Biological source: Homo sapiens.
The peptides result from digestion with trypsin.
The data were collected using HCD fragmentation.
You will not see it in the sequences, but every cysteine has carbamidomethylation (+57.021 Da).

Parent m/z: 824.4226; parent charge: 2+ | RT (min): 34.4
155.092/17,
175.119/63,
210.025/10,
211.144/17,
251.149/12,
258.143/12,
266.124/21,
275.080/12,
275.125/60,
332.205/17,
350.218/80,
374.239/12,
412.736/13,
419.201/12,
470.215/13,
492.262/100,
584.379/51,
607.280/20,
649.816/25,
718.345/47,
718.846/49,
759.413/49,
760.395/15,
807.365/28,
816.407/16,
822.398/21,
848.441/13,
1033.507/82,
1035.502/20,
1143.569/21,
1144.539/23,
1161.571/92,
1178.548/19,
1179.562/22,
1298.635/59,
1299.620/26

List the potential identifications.
VLHHQGQQLDSVMR
Posterior probability: 99%

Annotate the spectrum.
y4 (492.26); y10 (1161.57); y9 (1033.51); b3 (350.22); y1 (175.12); HH internal (275.13); y11 (1298.64); y12(2+) 13C (718.85); y12(2+) (718.35); y11(2+) (649.82); y10-NH3 (1144.54); HQ internal (266.12); y10-H2O (1143.57); y5 (607.28); b3-H2O (332.21); y7 (848.44); LH internal (251.15)

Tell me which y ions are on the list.
y1, y4, y5, y7, y9, y10, y11 and y12.